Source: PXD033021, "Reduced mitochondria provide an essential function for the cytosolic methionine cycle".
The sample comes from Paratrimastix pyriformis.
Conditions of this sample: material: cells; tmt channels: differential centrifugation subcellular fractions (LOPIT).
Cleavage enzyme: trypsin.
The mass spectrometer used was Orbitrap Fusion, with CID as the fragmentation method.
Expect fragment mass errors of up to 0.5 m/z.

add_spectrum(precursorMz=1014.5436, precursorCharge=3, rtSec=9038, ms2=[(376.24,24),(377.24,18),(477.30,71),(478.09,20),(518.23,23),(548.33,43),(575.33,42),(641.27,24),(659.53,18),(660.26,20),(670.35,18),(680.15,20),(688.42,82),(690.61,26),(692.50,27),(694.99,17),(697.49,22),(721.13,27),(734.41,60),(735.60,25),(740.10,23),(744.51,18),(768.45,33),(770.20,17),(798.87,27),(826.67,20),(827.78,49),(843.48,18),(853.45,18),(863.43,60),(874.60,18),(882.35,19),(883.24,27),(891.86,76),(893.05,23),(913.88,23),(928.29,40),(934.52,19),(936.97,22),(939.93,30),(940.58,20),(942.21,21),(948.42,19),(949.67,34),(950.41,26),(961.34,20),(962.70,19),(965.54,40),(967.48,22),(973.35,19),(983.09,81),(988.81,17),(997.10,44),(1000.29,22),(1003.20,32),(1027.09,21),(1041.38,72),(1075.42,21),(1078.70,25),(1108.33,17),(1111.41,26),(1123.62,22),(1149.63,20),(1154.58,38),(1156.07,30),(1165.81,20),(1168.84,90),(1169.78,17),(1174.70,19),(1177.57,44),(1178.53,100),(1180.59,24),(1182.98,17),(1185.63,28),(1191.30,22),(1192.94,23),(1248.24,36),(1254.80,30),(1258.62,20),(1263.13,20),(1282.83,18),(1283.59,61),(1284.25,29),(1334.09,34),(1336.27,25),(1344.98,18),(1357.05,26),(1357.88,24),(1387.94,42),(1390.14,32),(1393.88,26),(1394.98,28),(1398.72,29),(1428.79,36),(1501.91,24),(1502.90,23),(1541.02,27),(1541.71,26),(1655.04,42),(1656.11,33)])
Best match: VLAAYGLPGGQTEVALNPEQAVEWATK(tmt)
Chance of being right: 0.99
Mods: a TMT 6/10/11-plex tag on K27 | Error: +0.6 ppm | Explained intensity: 26% | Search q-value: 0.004 | Protein's organism: Paratrimastix pyriformis | Precursor neutral mass: 3040.609 Da | Residues the ladder does not order: V1-Y5, P8-V14, A15-L16, P18-V22
Fragment assignments:
- 688.42: b7
- 477.30: y2
- 1283.59: b25 2+
- 734.41: y4
- 863.43: y5
- 827.78: b17 2+
- 1177.57: y20 2+
- 548.33: y3
- 1387.94: y10
- 575.33: b6
- 1154.58: b23 2+
- 1334.09: b26 2+
- 735.60: y4 isotope
- 376.24: y1
- 1501.91: y11
- 1502.90: y11 isotope
- 518.23: b5
- 1263.13: y22 2+
- 843.48: y13 2+